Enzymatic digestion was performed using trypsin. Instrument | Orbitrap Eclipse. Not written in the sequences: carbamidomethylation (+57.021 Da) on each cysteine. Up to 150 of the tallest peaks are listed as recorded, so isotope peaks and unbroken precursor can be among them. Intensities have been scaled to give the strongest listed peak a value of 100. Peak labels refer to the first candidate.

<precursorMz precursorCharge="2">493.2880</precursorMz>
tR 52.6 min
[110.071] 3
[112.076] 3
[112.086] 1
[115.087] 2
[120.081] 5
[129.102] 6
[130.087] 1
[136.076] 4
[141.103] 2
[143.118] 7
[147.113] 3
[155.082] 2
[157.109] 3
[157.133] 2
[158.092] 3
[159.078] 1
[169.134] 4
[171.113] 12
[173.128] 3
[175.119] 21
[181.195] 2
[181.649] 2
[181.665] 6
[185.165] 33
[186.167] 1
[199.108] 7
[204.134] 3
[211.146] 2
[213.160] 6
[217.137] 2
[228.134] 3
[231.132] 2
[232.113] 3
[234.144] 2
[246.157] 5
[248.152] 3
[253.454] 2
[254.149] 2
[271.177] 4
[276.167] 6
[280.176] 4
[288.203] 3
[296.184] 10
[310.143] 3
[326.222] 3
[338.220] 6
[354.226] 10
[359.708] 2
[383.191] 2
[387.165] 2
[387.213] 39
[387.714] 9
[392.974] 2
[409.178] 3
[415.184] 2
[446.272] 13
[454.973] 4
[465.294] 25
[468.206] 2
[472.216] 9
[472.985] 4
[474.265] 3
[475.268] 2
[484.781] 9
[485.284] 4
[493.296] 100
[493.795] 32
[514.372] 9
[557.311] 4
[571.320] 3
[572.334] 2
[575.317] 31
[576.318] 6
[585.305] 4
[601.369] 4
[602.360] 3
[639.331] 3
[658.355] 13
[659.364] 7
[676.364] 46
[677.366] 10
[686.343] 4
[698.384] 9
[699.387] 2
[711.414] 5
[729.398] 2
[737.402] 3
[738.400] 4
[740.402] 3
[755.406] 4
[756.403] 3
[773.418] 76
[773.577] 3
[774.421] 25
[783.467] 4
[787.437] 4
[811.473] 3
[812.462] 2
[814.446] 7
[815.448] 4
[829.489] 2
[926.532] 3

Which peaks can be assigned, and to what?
{"175.119": "y1 +R", "288.203": "y2 +L", "446.272": "y4 +SA", "575.317": "y5 +E", "676.364": "y6 +T", "773.418": "y7 +P", "387.213": "y7²⁺", "213.160": "b2 +VI", "157.109": "y1-H2O", "158.092": "y1-NH3", "271.177": "y2-NH3", "557.311": "y5-H2O", "658.355": "y6-H2O", "755.406": "y7-H2O", "185.165": "a2", "484.781": "prec-NH3²⁺", "159.078": "internal-SA", "199.108": "internal-PT", "211.146": "internal-IP", "415.184": "internal-PTES", "112.086": "R-NH3 immonium", "186.167": "a2 13C", "387.714": "y7²⁺ 13C", "485.284": "prec-NH3²⁺ 13C", "576.318": "y5 13C", "659.364": "y6-H2O 13C", "677.366": "y6 13C", "756.403": "y7-H2O 13C", "774.421": "y7 13C"}

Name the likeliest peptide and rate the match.
1) VIPTESALR (near certain)
Probable co-eluting peptide: AVGVSPGELR/2 at m/z 492.78, with b2 171.113, b3 228.134, y4 474.265, y5 571.320, y8 814.446